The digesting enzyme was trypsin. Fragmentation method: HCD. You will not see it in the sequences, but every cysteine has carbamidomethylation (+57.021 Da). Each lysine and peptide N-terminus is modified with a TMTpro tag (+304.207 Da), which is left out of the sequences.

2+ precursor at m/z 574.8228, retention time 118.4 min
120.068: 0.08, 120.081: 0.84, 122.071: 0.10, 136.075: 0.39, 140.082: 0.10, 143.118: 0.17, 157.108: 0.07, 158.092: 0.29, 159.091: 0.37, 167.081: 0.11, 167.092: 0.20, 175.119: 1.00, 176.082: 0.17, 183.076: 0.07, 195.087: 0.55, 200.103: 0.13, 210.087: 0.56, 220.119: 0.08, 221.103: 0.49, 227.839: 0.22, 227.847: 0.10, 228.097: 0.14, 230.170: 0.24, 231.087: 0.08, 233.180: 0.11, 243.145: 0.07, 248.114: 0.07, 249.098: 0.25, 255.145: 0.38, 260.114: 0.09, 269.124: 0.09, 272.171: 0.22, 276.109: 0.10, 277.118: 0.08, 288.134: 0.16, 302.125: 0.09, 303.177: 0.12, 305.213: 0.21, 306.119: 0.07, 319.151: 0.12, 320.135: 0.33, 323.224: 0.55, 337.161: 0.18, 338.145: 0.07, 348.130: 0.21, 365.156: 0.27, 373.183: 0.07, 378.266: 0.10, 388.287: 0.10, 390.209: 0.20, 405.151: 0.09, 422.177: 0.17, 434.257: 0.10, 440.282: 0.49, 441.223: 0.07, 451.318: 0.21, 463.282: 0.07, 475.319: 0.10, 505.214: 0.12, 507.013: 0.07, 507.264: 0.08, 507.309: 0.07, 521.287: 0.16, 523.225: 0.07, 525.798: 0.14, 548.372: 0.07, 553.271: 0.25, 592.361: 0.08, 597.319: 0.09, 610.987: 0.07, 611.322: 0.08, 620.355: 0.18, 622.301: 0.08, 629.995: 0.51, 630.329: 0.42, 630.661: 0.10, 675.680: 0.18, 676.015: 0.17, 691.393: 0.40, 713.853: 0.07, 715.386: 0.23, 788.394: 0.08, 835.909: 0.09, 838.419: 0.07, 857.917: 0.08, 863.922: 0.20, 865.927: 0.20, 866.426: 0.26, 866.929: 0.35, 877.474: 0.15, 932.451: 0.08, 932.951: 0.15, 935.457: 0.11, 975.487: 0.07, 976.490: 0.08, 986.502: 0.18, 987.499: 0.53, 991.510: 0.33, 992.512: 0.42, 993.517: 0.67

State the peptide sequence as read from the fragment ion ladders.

With a charge of 2+, the precursor at m/z 574.8228 amounts to 1147.631 Da as a neutral molecule.

y ions read from the C-terminal end; the starting point is water plus a proton (19.018):
y1 175.119: +156.101 = R
y2 272.171: +97.052 = P
y 715.386: +443.215 = residues left unassigned
Step from the last y ion to MH+: 433.25 = E with the terminal +304.21

b series (read from the N-terminus; start 1.007, a proton):
b1 434.257: +433.250 = E with the terminal +304.21
b2 521.287: +87.030 = S
b3 620.355: +99.068 = V
b4 691.393: +71.038 = A
b5 877.474: +186.081 = W
Gap between the last b ion and the whole peptide (MH+, less water): 253.15 = a mass that would fit P + R

The peptide ESVAWPR is the match, with a theoretical mass of 1147.631 Da.

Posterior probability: 0.99
Explained peaks: 157.108 [y1-H2O], 158.092 [y1-NH3], 159.091 [imm W], 175.119 [y1], 255.145 [y2-NH3], 272.171 [y2], 305.213 [whole tag], 434.257 [b1], 441.223 [y3-NH3], 521.287 [b2], 592.361 [a3], 620.355 [b3], 691.393 [b4], 715.386 [y6], 877.474 [b5]